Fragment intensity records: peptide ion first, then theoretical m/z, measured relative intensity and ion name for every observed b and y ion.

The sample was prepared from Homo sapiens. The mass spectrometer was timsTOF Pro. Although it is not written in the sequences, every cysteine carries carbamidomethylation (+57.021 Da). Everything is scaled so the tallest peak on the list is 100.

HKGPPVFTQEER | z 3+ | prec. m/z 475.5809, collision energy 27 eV
[304.162] 35.7 y2
[323.183] 24.4 b3
[433.204] 36.2 y3
[561.263] 34.7 y4
[561.291] 52.1 b10 2+
[616.357] 35.2 b6
[662.310] 100.0 y5
[763.425] 33.8 b7
[809.379] 29.6 y6
[908.447] 29.6 y7

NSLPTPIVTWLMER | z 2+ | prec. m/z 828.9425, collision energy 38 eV
[315.166] 79.2 b3
[435.202] 54.7 y3
[513.267] 38.7 b5
[734.365] 48.1 y5
[822.472] 72.7 b8
[835.413] 81.2 y6
[934.482] 45.3 y7
[1144.618] 94.3 y9
[1245.666] 52.8 y10
[1342.719] 100.0 y11

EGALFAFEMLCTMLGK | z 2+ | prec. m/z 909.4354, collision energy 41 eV
[448.259] 46.2 y4
[518.261] 67.5 b5
[589.298] 73.7 b6
[709.337] 100.0 y6
[822.421] 63.8 y7
[953.462] 63.8 y8
[1109.534] 60.0 b10
[1229.573] 83.7 y10
[1300.610] 76.3 y11

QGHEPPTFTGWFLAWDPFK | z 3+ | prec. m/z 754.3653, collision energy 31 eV
[391.234] 100.0 y3
[506.261] 24.1 y4
[512.269] 63.8 y8 2+
[619.783] 92.9 b11 2+
[692.340] 51.8 y5
[693.317] 68.8 b12 2+
[747.342] 48.9 b7
[749.859] 61.0 b13 2+
[763.377] 61.0 y6
[785.378] 81.5 b14 2+
[876.461] 68.1 y7
[894.410] 24.1 b8
[995.458] 53.2 b9
[1023.530] 54.6 y8
[1052.480] 47.5 b10
[1238.559] 6.4 b11
[1266.631] 14.9 y10

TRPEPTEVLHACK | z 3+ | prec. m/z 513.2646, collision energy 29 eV
[484.251] 100.0 b4
[515.240] 54.2 y4
[628.324] 36.8 y5
[682.352] 60.9 b6
[696.340] 75.9 b12 2+
[811.394] 57.9 b7
[856.435] 72.2 y7
[910.463] 72.9 b8
[1023.547] 57.1 b9

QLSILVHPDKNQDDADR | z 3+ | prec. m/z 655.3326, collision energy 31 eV
[361.183] 29.7 y3
[442.266] 79.2 b4
[476.210] 33.5 y4
[481.220] 9.0 y8 2+
[555.350] 40.6 b5
[587.260] 100.0 y10 2+
[591.237] 63.7 y5
[654.419] 34.9 b6
[655.790] 94.8 y11 2+
[705.324] 60.4 y12 2+
[761.866] 34.4 y13 2+
[833.338] 28.8 y7
[861.924] 50.5 y15 2+
[1076.460] 14.6 y9
[1173.513] 34.0 y10

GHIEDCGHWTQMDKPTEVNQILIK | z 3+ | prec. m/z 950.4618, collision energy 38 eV
[308.172] 76.0 b3
[769.293] 8.3 b7
[848.354] 82.7 b14 2+
[879.477] 55.4 y15 2+
[1193.479] 100.0 b10
[1271.607] 41.3 y21 2+
[1397.800] 47.1 y12

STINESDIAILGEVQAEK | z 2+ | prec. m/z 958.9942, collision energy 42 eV
[416.214] 39.2 b4
[475.251] 34.6 y4
[545.257] 32.3 b5
[574.320] 41.9 y5
[632.289] 47.5 b6
[703.362] 36.4 y6
[747.316] 29.5 b7
[760.384] 68.7 y7
[860.400] 27.2 b8
[873.468] 100.0 y8
[931.437] 84.8 b9
[986.552] 48.9 y9
[1044.521] 72.8 b10
[1057.589] 68.2 y10
[1170.673] 59.9 y11
[1214.626] 31.8 b12
[1372.732] 30.4 y13
[1501.774] 11.1 y14
[1615.817] 18.0 y15

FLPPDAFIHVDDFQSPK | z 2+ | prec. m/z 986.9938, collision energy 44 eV
[331.198] 100.0 y3
[606.325] 70.0 y5
[641.329] 61.1 b6
[721.352] 93.3 y6
[836.378] 82.2 y7
[1072.506] 62.2 y9